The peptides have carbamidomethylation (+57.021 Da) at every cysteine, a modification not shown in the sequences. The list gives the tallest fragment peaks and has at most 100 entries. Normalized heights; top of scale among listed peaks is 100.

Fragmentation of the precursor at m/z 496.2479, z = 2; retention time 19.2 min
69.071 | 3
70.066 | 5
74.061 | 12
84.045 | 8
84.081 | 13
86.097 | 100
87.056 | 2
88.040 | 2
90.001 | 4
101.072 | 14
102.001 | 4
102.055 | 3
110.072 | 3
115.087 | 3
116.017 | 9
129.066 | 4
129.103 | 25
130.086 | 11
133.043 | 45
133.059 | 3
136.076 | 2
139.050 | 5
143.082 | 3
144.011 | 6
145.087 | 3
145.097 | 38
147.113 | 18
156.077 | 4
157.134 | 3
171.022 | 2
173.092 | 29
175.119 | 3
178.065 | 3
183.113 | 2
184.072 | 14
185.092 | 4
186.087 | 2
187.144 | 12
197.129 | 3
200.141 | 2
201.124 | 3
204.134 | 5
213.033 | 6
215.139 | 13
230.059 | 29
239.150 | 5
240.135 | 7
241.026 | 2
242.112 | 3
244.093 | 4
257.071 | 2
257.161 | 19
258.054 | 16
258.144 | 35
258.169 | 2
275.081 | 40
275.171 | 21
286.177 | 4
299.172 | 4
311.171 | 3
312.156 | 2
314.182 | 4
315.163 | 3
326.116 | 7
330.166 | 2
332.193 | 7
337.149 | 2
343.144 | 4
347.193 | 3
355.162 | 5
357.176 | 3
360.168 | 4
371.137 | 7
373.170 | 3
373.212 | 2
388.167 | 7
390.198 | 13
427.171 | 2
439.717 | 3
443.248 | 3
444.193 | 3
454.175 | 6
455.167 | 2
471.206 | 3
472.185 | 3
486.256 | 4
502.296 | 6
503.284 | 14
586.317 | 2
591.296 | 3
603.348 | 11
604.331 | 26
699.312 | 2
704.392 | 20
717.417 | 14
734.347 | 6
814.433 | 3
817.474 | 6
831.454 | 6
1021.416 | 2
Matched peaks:
ion	m/z
y1	147.113
y2	275.171
y3	390.198
y4	503.284
y5	604.331
y6	717.417
y7	831.454
b2	275.081
b3	388.167
y1-H2O	129.103
y1-NH3	130.086
y2-H2O	257.161
y2-NH3	258.144
y3-NH3	373.170
y4-NH3	486.256
y5-H2O	586.317
y7-NH3	814.433
b2-H2O	257.071
b2-NH3	258.054
b3-NH3	371.137
b4-H2O	471.206
b4-NH3	472.185
b6-H2O	699.312
a1	133.043
a3	360.168
int. LT-CO	187.144
int. LT-H2O	197.129
int. LT	215.139
int. DQ	244.093
int. TLD-H2O	312.156
int. TLD	330.166
int. LDQ	357.176
int. LTLD	443.248
T immonium	74.061
Q-NH3 immonium	84.045
K-NH3 immonium	84.081
L/I immonium	86.097
N immonium	87.056
D immonium	88.040
Q immonium	101.072
Candidate peptides: {"CNLTLDQK": "almost certain"}
Mods: only the fixed ones; Calculated mass: 990.4804 Da; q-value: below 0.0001; Order not fixed by the main ion series: none
Looks chimeric with: TAITTGLQGK (2+, m/z 495.29): b2 173.092, y2 204.134, b3 286.177, y3 332.193, y5 502.296, y6 603.348, y7 704.392, y8 817.474

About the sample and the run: Enzyme: trypsin. The fragments were produced by HCD.